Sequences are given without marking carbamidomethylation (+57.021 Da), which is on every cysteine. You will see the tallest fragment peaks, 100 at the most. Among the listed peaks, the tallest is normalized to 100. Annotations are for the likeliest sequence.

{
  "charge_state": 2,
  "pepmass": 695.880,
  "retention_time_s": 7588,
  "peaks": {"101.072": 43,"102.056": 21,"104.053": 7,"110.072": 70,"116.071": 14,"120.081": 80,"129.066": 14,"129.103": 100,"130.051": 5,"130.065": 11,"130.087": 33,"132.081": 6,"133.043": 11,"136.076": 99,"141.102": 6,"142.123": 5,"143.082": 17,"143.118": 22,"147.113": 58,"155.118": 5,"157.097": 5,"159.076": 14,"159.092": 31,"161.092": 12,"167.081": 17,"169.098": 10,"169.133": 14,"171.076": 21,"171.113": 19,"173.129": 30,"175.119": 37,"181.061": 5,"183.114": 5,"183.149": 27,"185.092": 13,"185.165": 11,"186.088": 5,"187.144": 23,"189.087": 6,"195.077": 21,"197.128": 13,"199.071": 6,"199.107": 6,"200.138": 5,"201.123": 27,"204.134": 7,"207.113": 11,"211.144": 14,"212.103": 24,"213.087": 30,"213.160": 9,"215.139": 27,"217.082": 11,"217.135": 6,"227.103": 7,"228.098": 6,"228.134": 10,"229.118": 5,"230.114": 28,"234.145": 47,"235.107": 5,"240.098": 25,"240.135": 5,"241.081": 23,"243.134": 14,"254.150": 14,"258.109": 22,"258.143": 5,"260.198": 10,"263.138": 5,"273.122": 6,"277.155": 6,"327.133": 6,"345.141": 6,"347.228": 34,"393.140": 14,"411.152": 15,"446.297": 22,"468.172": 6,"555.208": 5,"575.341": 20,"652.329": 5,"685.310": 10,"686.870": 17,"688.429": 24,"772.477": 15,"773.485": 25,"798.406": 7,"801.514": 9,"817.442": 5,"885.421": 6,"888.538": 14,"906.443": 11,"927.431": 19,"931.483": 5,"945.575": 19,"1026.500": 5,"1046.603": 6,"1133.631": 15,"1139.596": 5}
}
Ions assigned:
147.11,y1 +K
234.15,y2 +S
347.23,y3 +L
446.30,y4 +V
575.34,y5 +E
688.43,y6 +I
801.51,y7 +I
888.54,y8 +S
945.58,y9 +G
1046.60,y10 +T
1133.63,y11 +S
258.11,b2 +QE
345.14,b3 +S
129.10,y1-H2O
130.09,y1-NH3
240.10,b2-H2O
241.08,b2-NH3
327.13,b3-H2O
685.31,b7-H2O
798.41,b8-H2O
927.43,b9-H2O
1026.50,b10-H2O
1139.60,b11-H2O
101.07,a1
230.11,a2
686.87,prec-H2O 2+
240.14,GSI-H2O internal
258.14,GSI internal
102.06,immonium E
Putative peptide: QESTGSIIEVLSK
Probability correct: 0.90
Formula: C59H103N15O23
Share of listed intensity explained: 37%
Backbone bonds with an ion: 11 of 12
From protein: Peroxisomal multifunctional enzyme type 2 (HSD17B4, P51659)
Residues: 289-301
Organism: Homo sapiens
Neutral mass: 1389.745 Da

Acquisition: organism=Homo sapiens. The sample: material: colon mucosa biopsy (sigmoid); clinical group: ulcerative colitis (non-inflamed tissue); method: nanoLC C18, Q Exactive Plus, positive DDA, label-free. How were the ions fragmented? By HCD.